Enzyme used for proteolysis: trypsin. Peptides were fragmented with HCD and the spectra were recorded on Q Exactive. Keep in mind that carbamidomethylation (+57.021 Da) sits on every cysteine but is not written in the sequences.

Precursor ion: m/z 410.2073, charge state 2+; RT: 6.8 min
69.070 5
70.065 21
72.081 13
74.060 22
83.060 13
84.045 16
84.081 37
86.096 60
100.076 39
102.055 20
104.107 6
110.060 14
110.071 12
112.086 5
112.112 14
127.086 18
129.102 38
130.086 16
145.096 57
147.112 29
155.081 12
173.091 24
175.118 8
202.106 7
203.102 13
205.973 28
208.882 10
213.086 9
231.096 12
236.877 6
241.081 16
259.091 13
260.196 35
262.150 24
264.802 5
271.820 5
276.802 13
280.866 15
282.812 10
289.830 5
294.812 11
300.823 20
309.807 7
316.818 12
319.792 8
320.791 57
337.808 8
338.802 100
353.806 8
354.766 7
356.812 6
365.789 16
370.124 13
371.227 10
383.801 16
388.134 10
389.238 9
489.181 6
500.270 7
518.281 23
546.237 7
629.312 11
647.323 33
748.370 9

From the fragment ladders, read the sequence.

The precursor's neutral mass is 818.400 Da, given m/z 410.2073 and charge 2+.

For the y series, read from the C-terminus and start from water plus a proton (19.018):
y1 147.112: +128.094 = K
y2 260.196: +113.084 = L/I
y3 389.238: +129.042 = a mass that would fit E
y4 518.281: +129.043 = E
y5 647.323: +129.042 = E
y6 748.370: +101.047 = T
What remains between the final y ion and the whole peptide (MH+)? 71.04 = A

Reading, N- to C-terminus: ATEE[gap 129.042]LK (unresolved stretches are given as masses). Leu and Ile weigh the same, so both are written L.

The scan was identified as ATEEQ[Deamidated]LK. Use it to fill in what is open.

The gap of 129.042 is Q[Deamidated], calculated 129.043.
Total: 818.402 Da calculated, 818.400 Da from the precursor.

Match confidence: 0.99
Fragment matches:
147.112  y1
260.196  y2
389.238  y3
518.281  y4
647.323  y5
748.370  y6
173.091  b2
129.102  y1-H2O
130.086  y1-NH3
371.227  y3-H2O
500.270  y4-H2O
629.312  y5-H2O
155.081  b2-H2O
145.096  a2
370.124  int. EEQ[Deamidated]-H2O
388.134  int. EEQ[Deamidated]
489.181  int. TEEQ[Deamidated]
74.060  immonium T
84.045  immonium E-H2O
84.081  immonium K-NH3
86.096  immonium L/I
102.055  immonium E